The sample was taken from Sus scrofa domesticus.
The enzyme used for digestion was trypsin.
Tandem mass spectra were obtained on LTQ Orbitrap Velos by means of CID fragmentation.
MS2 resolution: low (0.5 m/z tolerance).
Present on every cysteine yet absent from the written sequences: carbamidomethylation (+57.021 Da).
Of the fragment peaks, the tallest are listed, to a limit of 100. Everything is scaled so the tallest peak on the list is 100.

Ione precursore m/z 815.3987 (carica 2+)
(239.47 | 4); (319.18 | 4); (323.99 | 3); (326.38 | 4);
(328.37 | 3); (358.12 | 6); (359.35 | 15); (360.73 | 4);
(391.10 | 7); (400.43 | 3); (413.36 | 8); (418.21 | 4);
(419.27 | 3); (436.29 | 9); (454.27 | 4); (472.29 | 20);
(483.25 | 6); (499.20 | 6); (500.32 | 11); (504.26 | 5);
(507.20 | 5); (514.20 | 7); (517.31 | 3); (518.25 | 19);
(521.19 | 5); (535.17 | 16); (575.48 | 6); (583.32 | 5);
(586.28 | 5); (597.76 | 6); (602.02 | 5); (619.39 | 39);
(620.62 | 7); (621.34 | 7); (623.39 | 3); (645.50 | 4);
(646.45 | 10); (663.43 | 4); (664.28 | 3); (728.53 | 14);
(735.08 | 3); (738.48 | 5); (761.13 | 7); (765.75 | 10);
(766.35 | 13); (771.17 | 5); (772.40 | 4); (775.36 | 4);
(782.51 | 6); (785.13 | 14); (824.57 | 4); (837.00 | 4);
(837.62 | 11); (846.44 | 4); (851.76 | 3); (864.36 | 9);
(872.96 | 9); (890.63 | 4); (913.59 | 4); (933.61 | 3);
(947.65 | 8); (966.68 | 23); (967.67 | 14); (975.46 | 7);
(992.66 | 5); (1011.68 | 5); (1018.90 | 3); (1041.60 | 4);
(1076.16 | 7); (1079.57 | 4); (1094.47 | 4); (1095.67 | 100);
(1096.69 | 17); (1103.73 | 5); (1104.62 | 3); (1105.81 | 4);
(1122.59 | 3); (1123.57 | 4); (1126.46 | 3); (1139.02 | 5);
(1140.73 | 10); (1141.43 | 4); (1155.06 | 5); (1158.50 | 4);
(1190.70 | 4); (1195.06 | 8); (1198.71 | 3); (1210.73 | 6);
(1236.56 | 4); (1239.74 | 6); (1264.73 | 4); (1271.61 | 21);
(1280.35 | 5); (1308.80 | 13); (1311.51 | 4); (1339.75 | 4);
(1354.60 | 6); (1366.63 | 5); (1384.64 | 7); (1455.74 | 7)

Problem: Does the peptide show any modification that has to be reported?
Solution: Yes. Modification(s): oxidation on M3.

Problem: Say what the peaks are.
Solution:
359.35  y3
472.29  y4
619.39  y5
766.35  y6
837.62  y7
966.68  y8
1095.67  y9
1308.80  y11
728.53  y12++
436.29  b4
535.17  b5
864.36  b8
1011.68  b9
1158.50  b10
1271.61  b11
1384.64  b12
418.21  b4-H2O
517.31  b5-H2O
518.25  b5-NH3
646.45  b6-H2O
775.36  b7-H2O
846.44  b8-H2O
1140.73  b10-H2O
1141.43  b10-NH3
1366.63  b12-H2O
507.20  a5
967.67  y8 M+1
1096.69  y9 M+1

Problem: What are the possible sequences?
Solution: SSM(ox)NVEEAFFILAR - firm